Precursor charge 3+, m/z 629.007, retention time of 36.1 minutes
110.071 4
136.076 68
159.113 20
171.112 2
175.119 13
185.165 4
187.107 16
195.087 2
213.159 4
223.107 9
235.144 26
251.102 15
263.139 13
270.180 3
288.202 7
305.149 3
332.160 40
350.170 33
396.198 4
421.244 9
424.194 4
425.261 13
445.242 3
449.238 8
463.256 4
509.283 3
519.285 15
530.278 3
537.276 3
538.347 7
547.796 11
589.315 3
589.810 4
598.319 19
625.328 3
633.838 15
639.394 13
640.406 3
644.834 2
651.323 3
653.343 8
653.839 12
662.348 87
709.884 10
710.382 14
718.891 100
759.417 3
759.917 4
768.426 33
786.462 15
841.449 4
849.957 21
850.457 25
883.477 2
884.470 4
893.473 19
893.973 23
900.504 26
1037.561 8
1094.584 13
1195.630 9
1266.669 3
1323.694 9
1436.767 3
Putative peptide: VSYVLGATGHNFTLHLR
Certainty: 99%
Modified residues: none
Elemental formula: C86H133N25O23
Backbone bonds with an ion: 16 of 16
Neutral mass: 1883.999 Da
Order taken from the database: none
Peak identities: y1 at 175.119; y2 at 288.202; y3 at 425.261; y4 at 538.347; y5 at 639.394; y6 at 786.462; y7 at 900.504; y8 at 1037.561; y8²⁺ at 519.285; y9 at 1094.584; y9²⁺ at 547.796; y10 at 1195.630; y10²⁺ at 598.319; y11 at 1266.669; y11²⁺ at 633.838; y12 at 1323.694; y12²⁺ at 662.348; y13 at 1436.767; y13²⁺ at 718.891; y14²⁺ at 768.426; y15²⁺ at 849.957; y16²⁺ at 893.473; b2 at 187.107; b3 at 350.170; b4 at 449.238; y7-NH3 at 883.477; y10-H2O²⁺ at 589.315; y10-NH3²⁺ at 589.810; y11-NH3²⁺ at 625.328; y12-H2O²⁺ at 653.343; y12-NH3²⁺ at 653.839; y13-H2O²⁺ at 709.884; y13-NH3²⁺ at 710.382; y14-H2O²⁺ at 759.417; y14-NH3²⁺ at 759.917; y15-NH3²⁺ at 841.449; y16-H2O²⁺ at 884.470; b3-H2O at 332.160; a2 at 159.113; a4 at 421.244; internal-LG at 171.112; internal-VL-CO at 185.165; internal-GH at 195.087; internal-VL at 213.159; internal-SY-CO at 223.107; internal-YV-CO at 235.144; internal-SY at 251.102; internal-YV at 263.139; internal-VLG at 270.180; internal-SYVL at 463.256; imm(H) at 110.071; imm(Y) at 136.076; y15²⁺ 13C at 850.457; y16²⁺ 13C at 893.973

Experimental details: Sample details: run type: standard. For these spectra the fragmentation method was HCD. No biological sample was used; the peptides were synthesised.